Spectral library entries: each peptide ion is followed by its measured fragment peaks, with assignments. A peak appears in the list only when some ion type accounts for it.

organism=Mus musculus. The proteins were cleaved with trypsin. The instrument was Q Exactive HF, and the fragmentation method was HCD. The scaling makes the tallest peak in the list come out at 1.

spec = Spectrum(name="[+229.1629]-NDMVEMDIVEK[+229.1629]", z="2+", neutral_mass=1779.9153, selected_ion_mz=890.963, mz=[230.17,344.21,376.27,459.24,505.32,590.28,604.38,689.35,717.47,818.39,832.50,1064.46], i=[1.000,0.160,0.374,0.546,0.253,0.227,0.045,0.092,0.079,0.097,0.065,0.337], assignment=["intact tag","b1","y1","b2","y2","b3","y3","b4","y4","b5","y5","b7"])
Match confidence: 0.99

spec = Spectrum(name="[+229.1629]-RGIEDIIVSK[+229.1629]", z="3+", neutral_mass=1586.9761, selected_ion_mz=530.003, mz=[230.17,343.21,376.28,386.27,400.73,463.31,539.35,562.38,668.39,675.46,783.42,800.45,913.53,1026.61], i=[0.469,0.029,0.265,0.028,1.000,0.706,0.106,0.572,0.046,0.108,0.143,0.637,0.146,0.037], assignment=["intact tag","b4++","y1","b1","b5++","y2","b3-NH3","y3","b4-NH3","y4","b5-NH3","b5","b6","b7"])
Match confidence: 0.99

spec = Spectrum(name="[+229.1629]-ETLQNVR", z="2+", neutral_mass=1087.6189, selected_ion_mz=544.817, mz=[158.09,175.12,186.12,187.14,214.12,215.14,230.17,242.15,243.11,257.16,274.19,331.22,342.18,343.20,359.21,371.20,388.23,432.26,442.25,460.26,499.26,516.29,555.33,573.34,629.37,673.41,701.40,730.42,787.45,798.42,815.45], i=[0.268,0.954,0.190,0.074,0.144,0.044,1.000,0.065,0.136,0.097,0.096,0.246,0.036,0.038,0.285,0.186,0.098,0.069,0.044,0.687,0.041,0.091,0.039,0.541,0.076,0.084,0.439,0.275,0.044,0.035,0.247], assignment=["y1-NH3","y1","NV-CO internal","TL-CO internal","NV internal","TL internal","intact tag","LQ internal","QN internal","y2-NH3","y2","a1","QNV internal","TLQ internal","b1","y3-NH3","y3","a2","b2-H2O","b2","y4-NH3","y4","b3-H2O","b3","y5","a4","b4","y6","a5","b5-NH3","b5"])
Match confidence: 0.99

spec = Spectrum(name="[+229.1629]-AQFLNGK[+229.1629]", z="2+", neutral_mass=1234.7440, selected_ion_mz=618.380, mz=[120.08,230.17,273.21,301.21,376.28,401.27,429.27,433.30,547.34,576.33,660.42,689.42,803.46,807.49,918.52,935.55], i=[0.021,1.000,0.161,0.237,0.100,0.092,0.239,0.106,0.168,0.187,0.092,0.067,0.055,0.077,0.015,0.016], assignment=["immonium F","intact tag","a1","b1","y1","a2","b2","y2","y3","b3","y4","b4","b5","y5","y6-NH3","y6"])
Match confidence: 0.99

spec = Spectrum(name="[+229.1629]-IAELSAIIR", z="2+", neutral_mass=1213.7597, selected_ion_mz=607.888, mz=[157.13,158.09,175.12,185.13,201.09,230.17,254.15,271.18,272.16,288.20,314.17,315.26,343.25,385.24,401.20,401.29,414.29,472.32,515.34,542.33,543.33,559.36,656.42,672.44,715.46,725.44,743.45,786.49,796.48,801.48,814.49,872.52,927.57], i=[0.043,0.163,0.775,0.042,0.082,1.000,0.077,0.164,0.070,0.082,0.088,0.235,0.227,0.042,0.048,0.038,0.132,0.050,0.055,0.017,0.346,0.050,0.195,0.196,0.043,0.191,0.422,0.054,0.179,0.094,0.326,0.327,0.091], assignment=["AI-CO internal","y1-NH3","y1","AI internal","AE internal","intact tag","LSA-H2O internal","y2-NH3","LSA internal","y2","AEL internal","a1","b1","LSAI internal","AELS internal","y3","b2","y4","a3","y5-NH3","b3","y5","b4","y6","a5","b5-H2O","b5","a6","b6-H2O","y7","b6","y8","b7"])
Match confidence: 0.99

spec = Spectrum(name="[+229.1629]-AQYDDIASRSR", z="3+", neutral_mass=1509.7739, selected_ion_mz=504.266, mz=[136.08,157.13,158.09,175.12,185.13,230.17,245.12,262.15,273.21,288.66,301.21,345.21,394.12,401.23,401.27,402.72,429.27,488.26,559.29,564.33,575.30,576.32,592.33,672.38,707.36,787.40,822.38,902.43,1065.49], i=[0.788,0.107,0.115,0.461,0.077,0.986,0.155,0.239,0.229,0.142,0.591,0.583,0.083,0.076,0.188,0.129,0.945,0.556,1.000,0.164,0.072,0.215,0.214,0.208,0.346,0.132,0.789,0.131,0.072], assignment=["immonium Y","IA-CO internal","y1-NH3","y1","IA internal","intact tag","y2-NH3","y2","a1","y5++","b1","y6++","YDD internal","y3-NH3","a2","y7++","b2","y4-NH3","y5-NH3","a3","b3-NH3","y5","b3","y6-NH3","b4","y7-NH3","b5","y8-NH3","y9-NH3"])
Match confidence: 0.99